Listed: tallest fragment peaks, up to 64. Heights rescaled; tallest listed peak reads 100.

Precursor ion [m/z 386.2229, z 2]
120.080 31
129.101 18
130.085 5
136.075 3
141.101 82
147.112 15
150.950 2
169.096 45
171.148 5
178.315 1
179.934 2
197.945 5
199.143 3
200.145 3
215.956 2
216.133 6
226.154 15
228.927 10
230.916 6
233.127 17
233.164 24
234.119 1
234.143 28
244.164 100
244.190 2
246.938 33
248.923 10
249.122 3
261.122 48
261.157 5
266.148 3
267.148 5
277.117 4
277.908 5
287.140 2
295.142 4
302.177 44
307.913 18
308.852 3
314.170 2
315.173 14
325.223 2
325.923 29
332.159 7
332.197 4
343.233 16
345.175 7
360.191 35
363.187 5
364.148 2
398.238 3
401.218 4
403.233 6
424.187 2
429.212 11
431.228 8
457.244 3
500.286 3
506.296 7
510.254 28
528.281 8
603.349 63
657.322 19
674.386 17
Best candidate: PAPYVPK
Reliability: confident
Modified residues: none
Measured neutral mass: 770.431 Da
Termini: one end was not made by the enzyme
Residues whose order the peaks leave open: none
Fragment assignments:
120.080 31 ?
129.101 18 y(1)-H2O
130.085 5 y(1)-NH3
136.075 3 immonium Y
141.101 82 a(2)
147.112 15 y(1)
150.950 2 ?
169.096 45 b(2)
171.148 5 ?
178.315 1 ?
179.934 2 ?
197.945 5 ?
199.143 3 ?
200.145 3 ?
215.956 2 ?
216.133 6 ?
226.154 15 y(2)-H2O
228.927 10 ?
230.916 6 ?
233.127 17 int PY-CO
233.164 24 ?
234.119 1 ?
234.143 28 ?
244.164 100 y(2)
244.190 2 ?
246.938 33 ?
248.923 10 ?
249.122 3 ?
261.122 48 int PY
261.157 5 ?
266.148 3 b(3)
267.148 5 ?
277.117 4 ?
277.908 5 ?
287.140 2 ?
295.142 4 ?
302.177 44 y(5)(2+)
307.913 18 ?
308.852 3 ?
314.170 2 ?
315.173 14 ?
325.223 2 y(3)-H2O
325.923 29 ?
332.159 7 int APY
332.197 4 ?
343.233 16 y(3)
345.175 7 ?
360.191 35 int PYV
363.187 5 ?
364.148 2 ?
398.238 3 ?
401.218 4 a(4)
403.233 6 ?
424.187 2 ?
429.212 11 b(4)
431.228 8 int APYV
457.244 3 int PYVP
500.286 3 a(5)
506.296 7 y(4)
510.254 28 ?
528.281 8 b(5)
603.349 63 y(5)
657.322 19 ?
674.386 17 y(6)

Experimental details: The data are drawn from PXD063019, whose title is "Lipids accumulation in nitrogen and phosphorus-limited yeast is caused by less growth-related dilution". The study covers Yarrowia lipolytica and Rhodotorula toruloides. Sample details: strain: IFO0880; material: cells; method: label-free data-dependent acquisition, Orbitrap Fusion Lumos. Digested with trypsin. Fragmentation = HCD.